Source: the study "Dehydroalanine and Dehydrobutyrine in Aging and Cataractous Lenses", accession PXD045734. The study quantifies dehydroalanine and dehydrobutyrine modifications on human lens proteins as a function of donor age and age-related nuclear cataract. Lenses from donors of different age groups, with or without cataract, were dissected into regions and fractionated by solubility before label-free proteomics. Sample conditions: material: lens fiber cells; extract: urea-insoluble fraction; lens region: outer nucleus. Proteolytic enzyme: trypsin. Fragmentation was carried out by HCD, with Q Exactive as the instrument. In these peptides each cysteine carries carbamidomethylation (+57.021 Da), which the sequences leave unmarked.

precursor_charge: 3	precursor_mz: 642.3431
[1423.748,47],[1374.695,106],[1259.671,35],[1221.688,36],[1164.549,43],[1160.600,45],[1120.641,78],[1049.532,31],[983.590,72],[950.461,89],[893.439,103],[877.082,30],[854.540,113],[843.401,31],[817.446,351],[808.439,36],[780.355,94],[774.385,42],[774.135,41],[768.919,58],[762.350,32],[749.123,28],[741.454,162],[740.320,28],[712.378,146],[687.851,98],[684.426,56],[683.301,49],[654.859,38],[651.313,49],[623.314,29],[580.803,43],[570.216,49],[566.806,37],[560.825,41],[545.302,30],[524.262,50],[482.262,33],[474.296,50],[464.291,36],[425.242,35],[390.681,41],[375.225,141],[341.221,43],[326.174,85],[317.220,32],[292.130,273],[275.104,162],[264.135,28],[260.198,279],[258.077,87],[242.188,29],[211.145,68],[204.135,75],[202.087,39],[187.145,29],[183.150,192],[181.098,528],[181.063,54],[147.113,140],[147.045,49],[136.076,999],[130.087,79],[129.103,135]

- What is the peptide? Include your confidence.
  {"YQPIN[+0.9840]STHELGPLVDLK": 0.99}

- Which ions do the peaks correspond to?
  y1-H2O 129.103, y1-NH3 130.087, imm Y 136.076, y1 147.113, internal PI-CO 183.150, internal PI 211.145, y2-H2O 242.188, y2 260.198, a2 264.135, b2-NH3 275.104, b2 292.130, internal PIN[+0.9840] 326.174, y3 375.225, internal PLVD 425.242, y4 474.296, y15^3+ 545.302, y10^2+ 560.825, internal PIN[+0.9840]STH 651.313, y12^2+ 654.859, y6 684.426, y13^2+ 712.378, y7 741.454, y14^2+ 768.919, y15-H2O^2+ 808.439, y15^2+ 817.446, y8 854.540, y10 1120.641, y11 1221.688, y13 1423.748